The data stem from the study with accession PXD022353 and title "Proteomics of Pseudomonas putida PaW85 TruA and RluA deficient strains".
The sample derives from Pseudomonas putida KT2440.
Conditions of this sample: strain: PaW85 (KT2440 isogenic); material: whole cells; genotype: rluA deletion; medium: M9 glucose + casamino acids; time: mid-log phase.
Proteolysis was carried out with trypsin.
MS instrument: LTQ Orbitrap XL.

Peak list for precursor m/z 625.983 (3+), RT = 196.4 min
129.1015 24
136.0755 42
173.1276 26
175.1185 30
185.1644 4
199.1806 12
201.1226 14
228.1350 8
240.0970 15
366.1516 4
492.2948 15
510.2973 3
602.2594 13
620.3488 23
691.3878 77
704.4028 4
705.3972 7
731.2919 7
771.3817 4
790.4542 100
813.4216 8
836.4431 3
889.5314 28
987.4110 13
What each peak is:
175.12 → y1
228.14 → b2
492.29 → y4
602.26 → b5
620.35 → y5
691.39 → y6
731.29 → b6
790.45 → y7
889.53 → y8
987.41 → b8
Peptide call: INC[Carbamidomethyl]DVEQQVVAQFGIR (0.99)
Monoisotopic mass: 1874.9309 Da
Protein: Thioredoxin (trx, Q88QI2)
Location: 64-79
Species: Pseudomonas putida
Observed mass: 1874.927 Da